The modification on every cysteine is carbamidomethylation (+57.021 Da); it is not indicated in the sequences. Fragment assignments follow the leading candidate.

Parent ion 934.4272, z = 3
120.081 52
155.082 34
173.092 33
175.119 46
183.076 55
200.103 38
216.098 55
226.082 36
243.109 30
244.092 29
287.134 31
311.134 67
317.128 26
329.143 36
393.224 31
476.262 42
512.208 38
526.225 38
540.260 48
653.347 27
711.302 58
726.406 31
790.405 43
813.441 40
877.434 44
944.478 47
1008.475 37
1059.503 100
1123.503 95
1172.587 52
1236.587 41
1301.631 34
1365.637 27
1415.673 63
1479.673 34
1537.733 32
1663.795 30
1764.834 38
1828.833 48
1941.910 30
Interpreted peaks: 175.119 (y1 +R); 393.224 (y3 +AF); 540.260 (y4 +M[Oxidation]); 653.347 (y5 +I); 790.405 (y6 +H); 877.434 (y7 +S); 1008.475 (y8 +M); 1123.503 (y9 +D); 1236.587 (y10 +I); 1365.637 (y11 +E); 1479.673 (y12 +N); 1828.833 (y15 +TTF); 1941.910 (y16 +L); 329.143 (b3 +EAQ); 476.262 (y4-CH4SO); 726.406 (y6-CH4SO); 813.441 (y7-CH4SO); 944.478 (y8-CH4SO); 1059.503 (y9-CH4SO); 1172.587 (y10-CH4SO); 1301.631 (y11-CH4SO); 1415.673 (y12-CH4SO); 1663.795 (y14-CH4SO); 1764.834 (y15-CH4SO); 183.076 (b2-H2O); 311.134 (b3-H2O); 526.225 (b5-H2O); 711.302 (b7-H2O); 173.092 (a2); 200.103 (AQ internal); 216.098 (NT internal); 226.082 (NE-H2O internal); 243.109 (QN internal); 244.092 (NE internal); 287.134 (TNA internal); 317.128 (NAM internal); 120.081 (immonium F)
Proposed sequence: EAQNTNAMLTTFNEIDMSHIM[Oxidation]AFR
Est. probability: 0.99
Not ruled out: nothing close
Elemental formula: C118H185N33O40S3
Theoretical neutral mass: 2800.2619 Da
Cleavages seen: 14 of 23
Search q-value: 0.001
Precursor neutral mass: 2800.260 Da
Residues whose order the peaks leave open: E1-Q3, N4-M8, T10-F12, A22-F23

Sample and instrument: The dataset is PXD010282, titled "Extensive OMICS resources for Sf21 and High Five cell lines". Species in the dataset: Spodoptera frugiperda and Trichoplusia ni. Conditions of this sample: strain: Sf21; material: cells; extract: tryptic peptides, high pH reversed-phase prefractionated; method: MaxQuant Andromeda peak list, HCD FTMS. Cleavage enzyme: trypsin. Charge deconvolution was applied to those fragments whose charge was readable.